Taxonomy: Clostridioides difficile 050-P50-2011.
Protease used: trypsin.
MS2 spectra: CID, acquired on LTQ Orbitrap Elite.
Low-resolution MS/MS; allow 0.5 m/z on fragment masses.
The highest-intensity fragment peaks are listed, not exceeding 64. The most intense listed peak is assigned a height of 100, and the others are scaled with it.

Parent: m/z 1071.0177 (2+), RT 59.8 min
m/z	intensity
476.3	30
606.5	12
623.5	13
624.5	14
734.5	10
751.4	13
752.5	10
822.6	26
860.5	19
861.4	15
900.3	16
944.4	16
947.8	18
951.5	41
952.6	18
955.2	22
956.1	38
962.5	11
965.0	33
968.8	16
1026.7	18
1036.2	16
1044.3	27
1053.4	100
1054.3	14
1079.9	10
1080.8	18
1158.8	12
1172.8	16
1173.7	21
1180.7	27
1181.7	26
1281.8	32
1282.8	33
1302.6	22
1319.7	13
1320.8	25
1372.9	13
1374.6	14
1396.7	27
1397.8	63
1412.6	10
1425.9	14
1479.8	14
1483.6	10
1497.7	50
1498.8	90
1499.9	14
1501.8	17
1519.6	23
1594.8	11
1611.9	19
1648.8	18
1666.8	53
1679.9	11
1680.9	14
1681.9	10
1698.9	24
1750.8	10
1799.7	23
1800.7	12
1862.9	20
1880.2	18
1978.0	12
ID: NVETSLTDTTQEAQFTIDK
Certainty: 99%
Molecular formula: C90H145N23O37
Monoisotopic mass: 2140.0172 Da
Explained intensity: 33%
Bond coverage: 9 of 18
Precursor neutral mass: 2140.021 Da
Order taken from the database: N1-L6, T10-Q11, T16-K19
Ions assigned: 476.3 [y4], 623.5 [y5], 751.4 [y6], 822.6 [y7], 951.5 [y8], 1180.7 [y10], 1281.8 [y11], 1396.7 [y12], 1497.7 [y13], 860.5 [b8], 1319.7 [b12], 734.5 [y6-17], 1479.8 [y13-18], 1679.9 [y15-18], 1680.9 [y15-17], 944.4 [b9-17], 1302.6 [b12-17], 1501.8 [b14-17], 1648.8 [b15-17], 1862.9 [b17-17], 1978.0 [b18-17], 952.6 [y8 13C], 1681.9 [y15-17 13C]